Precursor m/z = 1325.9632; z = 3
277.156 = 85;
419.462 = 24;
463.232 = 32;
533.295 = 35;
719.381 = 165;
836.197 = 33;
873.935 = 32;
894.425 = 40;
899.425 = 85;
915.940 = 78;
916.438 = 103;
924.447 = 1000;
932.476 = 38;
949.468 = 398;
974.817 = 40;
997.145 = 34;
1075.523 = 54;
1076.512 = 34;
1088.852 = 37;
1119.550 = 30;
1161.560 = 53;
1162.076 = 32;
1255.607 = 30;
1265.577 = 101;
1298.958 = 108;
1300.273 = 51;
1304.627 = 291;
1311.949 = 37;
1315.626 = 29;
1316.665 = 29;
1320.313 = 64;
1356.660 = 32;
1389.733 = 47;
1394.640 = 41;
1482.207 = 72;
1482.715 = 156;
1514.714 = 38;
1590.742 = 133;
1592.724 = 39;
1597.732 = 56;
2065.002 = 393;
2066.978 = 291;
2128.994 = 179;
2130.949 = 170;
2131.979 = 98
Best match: YLIEEGGIDRTM[Oxidation]ISAGGYADTRPVESNDTEAGKSSNR
Conf.: good, 90%
Runners-up: -
Chemical formula: C164H263N49O64S; Precursor mass error: +3.2 ppm; Intensity explained: 60%; Bonds covered: 8 of 36; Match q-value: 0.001; Organism: Nitrospira moscoviensis; Stretches of unproven order: Y1-L2, I3-D20, P23-E25, S26-D28, T29-E30, A31-K33, S34-R37
Matched peaks: y4 at 463.232 | y7 at 719.381 | y9 at 949.468 | y12 at 1265.577 | y15 at 1590.742 | y16^2 at 873.935 | y17^2 at 924.447 | b2 at 277.156 | b20 at 2128.994 | y17-NH3^2 at 915.940 | b20-CH4SO at 2065.002 | parent-CH4SO^3 at 1304.627 | y17-NH3^2 M+1 at 916.438

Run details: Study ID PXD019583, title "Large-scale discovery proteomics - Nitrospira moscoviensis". Taxonomy: Nitrospira moscoviensis. The sample: strain: M-1; genome: NZ_CP011801.1; material: cells; medium: NOB mineral salts medium with nitrite; setting: membrane bioreactor, steady state; extract: membrane protein fraction (DDM solubilised). The proteins underwent trypsin digestion. The instrument was Q Exactive.